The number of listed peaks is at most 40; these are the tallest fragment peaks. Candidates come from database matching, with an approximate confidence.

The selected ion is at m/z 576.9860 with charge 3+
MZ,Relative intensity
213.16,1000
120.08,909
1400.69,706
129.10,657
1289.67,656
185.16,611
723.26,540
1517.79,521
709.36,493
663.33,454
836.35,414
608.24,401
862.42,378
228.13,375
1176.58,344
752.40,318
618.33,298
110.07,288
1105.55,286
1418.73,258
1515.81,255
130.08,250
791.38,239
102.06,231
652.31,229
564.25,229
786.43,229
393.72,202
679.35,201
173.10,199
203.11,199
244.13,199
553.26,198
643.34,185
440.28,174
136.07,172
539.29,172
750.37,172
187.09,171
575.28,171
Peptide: LVVQLADKAQVC(+57.02)TQR
Posterior probability: 0.99
Calculated mass: 1727.9352 Da
Precursor error: +0.5 ppm
Intensity explained: 41%
Backbone bonds with an ion: 10 of 14
Source protein: Proteasome subunit alpha type (E6C27_scaffold82G005560, A0A5A7VC66)
Location: 108-122
Taxon: Cucumis melo
Measured neutral mass: 1727.936 Da
Stretches of unproven order: D7-K8, C12-R15
Annotated peaks:
213.16  b2
1400.69  y12-NH3
1289.67  y11
185.16  a2
709.36  y12²⁺
663.33  y5
862.42  y7
1176.58  y10
1105.55  y9
791.38  y6
564.25  y4
440.28  b4
539.29  y14³⁺

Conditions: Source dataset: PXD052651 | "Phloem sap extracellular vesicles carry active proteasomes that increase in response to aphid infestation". The sample under study is from Cucumis melo var. momordica. Experimental condition: material: phloem sap extracellular vesicles. The protein sample was treated with trypsin for digestion. Spectrometer: TripleTOF 5600.